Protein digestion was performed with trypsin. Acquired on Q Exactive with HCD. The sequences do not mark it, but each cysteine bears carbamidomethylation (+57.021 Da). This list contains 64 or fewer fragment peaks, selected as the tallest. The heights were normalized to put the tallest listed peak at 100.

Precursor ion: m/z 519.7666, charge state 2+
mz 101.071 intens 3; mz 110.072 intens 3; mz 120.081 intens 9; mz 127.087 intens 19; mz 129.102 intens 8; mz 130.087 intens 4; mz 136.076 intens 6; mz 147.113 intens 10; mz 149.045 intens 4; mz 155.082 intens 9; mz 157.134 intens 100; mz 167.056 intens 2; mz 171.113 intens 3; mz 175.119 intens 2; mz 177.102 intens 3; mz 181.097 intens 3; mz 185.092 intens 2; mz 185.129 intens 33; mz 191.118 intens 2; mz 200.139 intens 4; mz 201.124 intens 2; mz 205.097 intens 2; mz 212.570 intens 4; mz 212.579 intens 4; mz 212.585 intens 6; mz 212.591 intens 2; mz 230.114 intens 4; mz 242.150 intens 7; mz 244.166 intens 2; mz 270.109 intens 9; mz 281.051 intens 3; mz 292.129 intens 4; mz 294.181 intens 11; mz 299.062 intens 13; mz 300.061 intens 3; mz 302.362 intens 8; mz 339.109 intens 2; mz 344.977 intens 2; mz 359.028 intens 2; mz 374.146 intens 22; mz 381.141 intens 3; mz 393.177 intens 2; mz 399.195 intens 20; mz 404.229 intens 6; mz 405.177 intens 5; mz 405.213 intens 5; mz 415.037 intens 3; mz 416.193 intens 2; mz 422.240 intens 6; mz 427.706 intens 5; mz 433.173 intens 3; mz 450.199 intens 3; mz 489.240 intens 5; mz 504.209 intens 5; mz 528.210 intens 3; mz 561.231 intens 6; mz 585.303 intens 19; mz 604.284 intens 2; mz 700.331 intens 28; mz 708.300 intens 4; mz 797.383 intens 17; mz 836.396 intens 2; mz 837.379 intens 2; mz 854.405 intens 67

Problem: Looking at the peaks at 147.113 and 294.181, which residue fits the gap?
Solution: The step is 147.068; phenylalanine (F) has residue mass 147.068 and matches it.

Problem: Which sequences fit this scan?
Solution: ALGPDYQFK, probability 0.99

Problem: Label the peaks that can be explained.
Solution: 101.071 imm(Q) | 120.081 imm(F) | 127.087 int. GP-CO | 129.102 y1-H2O | 130.087 y1-NH3 | 136.076 imm(Y) | 147.113 y1 | 155.082 int. GP | 157.134 a2 | 171.113 int. LG | 185.129 b2 | 242.150 b3 | 270.109 int. GPD | 292.129 int. YQ | 294.181 y2 | 399.195 y6^2 | 404.229 y3-H2O | 405.213 y3-NH3 | 422.240 y3 | 427.706 y7^2 | 433.173 int. GPDY | 504.209 int. PDYQ | 585.303 y4 | 700.331 y5 | 797.383 y6 | 836.396 y7-H2O | 837.379 y7-NH3 | 854.405 y7

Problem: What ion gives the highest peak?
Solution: You are looking at a2 at m/z 157.134, which corresponds to the first 2 residues (AL), charge 1+, minus CO.

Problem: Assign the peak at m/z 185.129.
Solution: That peak, m/z 185.129, is b2: the first 2 residues (AL), charge 1+.

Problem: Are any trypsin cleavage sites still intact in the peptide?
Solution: No, none.

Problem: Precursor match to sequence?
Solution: The error is +0.4 ppm, given a calculated m/z of 519.7664.